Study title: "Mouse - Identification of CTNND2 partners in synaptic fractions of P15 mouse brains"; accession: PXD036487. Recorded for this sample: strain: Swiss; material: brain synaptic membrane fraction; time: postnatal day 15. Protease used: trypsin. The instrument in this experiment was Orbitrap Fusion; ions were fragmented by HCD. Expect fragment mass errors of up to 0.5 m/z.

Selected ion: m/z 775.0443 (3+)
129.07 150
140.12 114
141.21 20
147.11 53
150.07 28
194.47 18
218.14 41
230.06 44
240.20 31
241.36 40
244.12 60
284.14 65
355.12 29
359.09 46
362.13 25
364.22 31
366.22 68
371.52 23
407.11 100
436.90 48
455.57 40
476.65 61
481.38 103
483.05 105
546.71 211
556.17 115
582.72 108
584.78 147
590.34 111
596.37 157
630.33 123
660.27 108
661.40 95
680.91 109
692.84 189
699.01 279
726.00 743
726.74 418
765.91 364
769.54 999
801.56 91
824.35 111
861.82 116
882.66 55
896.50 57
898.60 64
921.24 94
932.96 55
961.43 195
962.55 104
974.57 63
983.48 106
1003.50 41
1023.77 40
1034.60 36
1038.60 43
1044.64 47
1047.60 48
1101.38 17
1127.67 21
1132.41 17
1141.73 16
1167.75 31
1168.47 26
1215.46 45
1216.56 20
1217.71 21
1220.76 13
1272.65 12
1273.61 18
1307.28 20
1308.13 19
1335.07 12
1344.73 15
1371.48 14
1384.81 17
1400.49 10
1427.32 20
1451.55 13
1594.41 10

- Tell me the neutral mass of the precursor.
  The value is 2322.111 Da, the product of (m/z − 1.00728) and 3.

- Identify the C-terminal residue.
  Lysine [K].

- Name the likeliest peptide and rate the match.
    NDEDQKIEQDGVKPEDKAHK (very high)

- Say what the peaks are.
  147.11 y1 | 284.14 y2 | 355.12 y3 | 483.05 y4 | 824.35 y7 | 861.82 y15²⁺ | 983.48 y17²⁺ | 1047.60 y18²⁺ | 699.01 y18³⁺ | 230.06 b2 | 359.09 b3 | 1215.46 b10 | 1272.65 b11 | 921.24 b16²⁺ | 680.91 b18³⁺ | 726.74 b19³⁺ | 129.07 y1-H2O | 1034.60 y9-NH3 | 1038.60 y18-H2O²⁺ | 692.84 y18-H2O³⁺ | 1216.56 b10 iso1

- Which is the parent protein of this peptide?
  Neuromodulin (Gap43, P06837), residues 14 to 33.

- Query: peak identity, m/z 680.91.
  The ion b18³⁺ accounts for m/z 680.91: the first 18 residues (NDEDQKIEQDGVKPEDKA), charge 3+.